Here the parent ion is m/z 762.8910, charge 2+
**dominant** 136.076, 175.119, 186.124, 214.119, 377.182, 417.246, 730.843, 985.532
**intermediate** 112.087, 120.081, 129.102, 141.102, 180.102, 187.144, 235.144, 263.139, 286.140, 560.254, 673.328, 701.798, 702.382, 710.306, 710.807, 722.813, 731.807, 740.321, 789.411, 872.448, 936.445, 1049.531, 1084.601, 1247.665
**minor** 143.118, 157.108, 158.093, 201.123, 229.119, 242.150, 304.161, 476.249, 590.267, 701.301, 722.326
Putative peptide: [Carbamidomethyl]-GVYVLM[Oxidation]SGLDLER [more likely than not]
What each peak is: 112.09 (immonium R-NH3) | 136.08 (immonium Y) | 157.11 (y1-H2O) | 158.09 (y1-NH3) | 175.12 (y1) | 186.12 (a2) | 201.12 (internal-LD-CO) | 214.12 (b2) | 229.12 (internal-LD) | 235.14 (internal-VY-CO) | 263.14 (internal-VY) | 286.14 (internal-GLD) | 304.16 (y2) | 377.18 (b3) | 417.25 (y3) | 476.25 (b4) | 702.38 (y6) | 789.41 (y7) | 872.45 (y8-CH4SO) | 936.45 (y8) | 985.53 (y9-CH4SO) | 1049.53 (y9) | 1084.60 (y10-CH4SO) | 1247.67 (y11-CH4SO)

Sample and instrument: Biological source: Rattus norvegicus. Experimental condition: method: nanoLC-MS/MS, data-dependent acquisition, label-free. Protease used: trypsin.